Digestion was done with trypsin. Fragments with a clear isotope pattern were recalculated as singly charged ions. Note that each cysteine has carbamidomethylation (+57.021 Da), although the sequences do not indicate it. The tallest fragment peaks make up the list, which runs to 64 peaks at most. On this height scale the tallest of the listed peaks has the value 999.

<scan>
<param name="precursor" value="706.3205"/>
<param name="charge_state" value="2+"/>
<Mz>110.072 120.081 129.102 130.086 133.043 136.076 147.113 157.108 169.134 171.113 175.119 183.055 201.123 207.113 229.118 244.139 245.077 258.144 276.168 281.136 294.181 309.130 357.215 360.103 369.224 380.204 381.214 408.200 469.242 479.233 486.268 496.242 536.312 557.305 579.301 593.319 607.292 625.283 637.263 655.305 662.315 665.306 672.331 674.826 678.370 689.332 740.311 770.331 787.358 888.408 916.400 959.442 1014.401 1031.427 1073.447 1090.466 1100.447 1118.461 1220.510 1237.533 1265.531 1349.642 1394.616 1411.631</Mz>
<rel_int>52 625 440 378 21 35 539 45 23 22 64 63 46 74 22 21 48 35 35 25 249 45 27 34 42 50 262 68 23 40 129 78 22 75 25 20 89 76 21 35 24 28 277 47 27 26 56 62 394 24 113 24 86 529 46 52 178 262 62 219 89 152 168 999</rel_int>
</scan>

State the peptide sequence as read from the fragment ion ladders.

The precursor ion at m/z 706.3205 carries charge 2+, so its neutral mass is 1410.626 Da.

y ions, from the C-terminus, starting at water plus a proton (19.018):
y1 147.113: +128.095 = K
y2 294.181: +147.068 = F
y3 381.214: +87.033 = S
y4 496.242: +115.028 = D
y5 625.283: +129.041 = E
y6 740.311: +115.028 = D
Gap from the last y ion to MH+: 671.32 = a gap (residues unknown)

b ions: N-terminus first, starting mass one proton (1.007):
b2 244.139: +243.132 = a gap, perhaps D + K, or R + S
b4 486.268: +242.129 = a gap, perhaps E + L/I, or K + N
b5 557.305: +71.037 = A
b6 672.331: +115.026 = D
b7 787.358: +115.027 = D
b8 916.400: +129.042 = E
b9 1031.427: +115.027 = D
b10 1118.461: +87.034 = S
b11 1265.531: +147.070 = F
Subtracting water and the last b ion from MH+: 128.09 = K

Reading, N- to C-terminus: [gap 243.132][gap 242.129]ADDEDSFK (unresolved stretches are given as masses).

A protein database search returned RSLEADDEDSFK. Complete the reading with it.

- RS: calculated 243.133, observed 243.132
- LE: calculated 242.127, observed 242.129
Peptide mass: 1410.626 Da (calculated).

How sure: very strong, 99%
Fragment annotation:
- 147.113: y1+ +K
- 294.181: y2+ +F
- 381.214: y3+ +S
- 496.242: y4+ +D
- 625.283: y5+ +E
- 740.311: y6+ +D
- 244.139: b2+ +RS
- 486.268: b4+ +LE
- 557.305: b5+ +A
- 672.331: b6+ +D
- 787.358: b7+ +D
- 916.400: b8+ +E
- 1031.427: b9+ +D
- 1118.461: b10+ +S
- 1265.531: b11+ +F
- 129.102: y1-H2O+
- 130.086: y1-NH3+
- 276.168: y2-H2O+
- 1237.533: y11-H2O+
- 469.242: b4-NH3+
- 655.305: b6-NH3+
- 770.331: b7-NH3+
- 1014.401: b9-NH3+
- 1100.447: b10-H2O+
- 888.408: a8+
- 1090.466: a10+
- 1411.631: prec+
- 201.123: internal SL
- 245.077: internal DE
- 360.103: internal DDE
- 120.081: immonium F